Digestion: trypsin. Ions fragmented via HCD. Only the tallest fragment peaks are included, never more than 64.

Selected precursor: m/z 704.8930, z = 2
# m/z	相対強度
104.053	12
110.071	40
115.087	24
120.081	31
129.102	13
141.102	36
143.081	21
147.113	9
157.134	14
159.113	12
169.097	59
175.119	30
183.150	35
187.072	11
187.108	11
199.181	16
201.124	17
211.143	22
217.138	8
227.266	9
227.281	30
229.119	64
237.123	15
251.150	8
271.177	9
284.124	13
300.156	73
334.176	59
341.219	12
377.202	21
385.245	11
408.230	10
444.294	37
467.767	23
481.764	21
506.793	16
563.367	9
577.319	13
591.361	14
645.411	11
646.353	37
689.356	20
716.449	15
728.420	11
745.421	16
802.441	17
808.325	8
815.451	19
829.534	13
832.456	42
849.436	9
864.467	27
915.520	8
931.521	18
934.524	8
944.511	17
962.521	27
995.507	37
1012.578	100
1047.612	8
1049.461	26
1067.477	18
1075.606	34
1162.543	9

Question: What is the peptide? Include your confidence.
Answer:
1. IINIHHSFLPAF | 99%

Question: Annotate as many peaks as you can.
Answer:
110.071  imm H
120.081  imm F
199.181  a2
237.123  y2
334.176  y3
341.219  b3
408.230  b7(2+)
481.764  b8(2+)
563.367  a5
591.361  b5
728.420  b6
815.451  b7
934.524  a8
944.511  b8-H2O
962.521  b8
1047.612  a9
1075.606  b9

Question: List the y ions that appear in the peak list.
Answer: y2 and y3.

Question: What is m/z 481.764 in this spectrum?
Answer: You are looking at b8(2+) at m/z 481.764, which corresponds to the first 8 residues (IINIHHSF), charge 2+.

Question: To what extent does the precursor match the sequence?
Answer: The m/z should be 704.8904 in theory, so the error is +3.6 ppm.